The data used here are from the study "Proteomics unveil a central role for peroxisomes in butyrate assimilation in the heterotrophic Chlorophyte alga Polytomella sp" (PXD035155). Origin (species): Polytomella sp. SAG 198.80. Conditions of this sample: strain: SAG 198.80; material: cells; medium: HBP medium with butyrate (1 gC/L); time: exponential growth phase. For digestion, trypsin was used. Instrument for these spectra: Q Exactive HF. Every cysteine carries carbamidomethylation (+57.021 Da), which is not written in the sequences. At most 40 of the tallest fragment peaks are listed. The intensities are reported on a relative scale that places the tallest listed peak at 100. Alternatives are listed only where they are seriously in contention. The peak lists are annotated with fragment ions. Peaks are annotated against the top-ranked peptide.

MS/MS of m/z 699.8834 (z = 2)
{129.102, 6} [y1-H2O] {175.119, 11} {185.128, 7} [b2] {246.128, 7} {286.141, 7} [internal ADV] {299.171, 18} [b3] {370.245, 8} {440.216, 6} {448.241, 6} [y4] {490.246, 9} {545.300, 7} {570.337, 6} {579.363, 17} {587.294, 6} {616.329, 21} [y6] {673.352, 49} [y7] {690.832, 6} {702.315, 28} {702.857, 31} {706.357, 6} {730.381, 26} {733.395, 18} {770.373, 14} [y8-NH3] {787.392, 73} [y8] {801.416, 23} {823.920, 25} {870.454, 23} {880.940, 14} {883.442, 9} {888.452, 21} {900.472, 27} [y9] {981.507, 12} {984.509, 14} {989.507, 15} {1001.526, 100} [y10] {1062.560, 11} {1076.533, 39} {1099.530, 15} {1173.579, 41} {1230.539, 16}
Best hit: LANVTINGPADVSK (very strong, 99%)
Modifications: none
Chemical formula: C60H103N17O21
Calculated mass: 1397.7514 Da
Mass error: +0.6 ppm
Intensity explained: 41%
Protein match: cysteine desulfurase (PPAR00522_LOCUS11277, A0A6U0VN47)
Location: 338-351
Precursor neutral mass: 1397.752 Da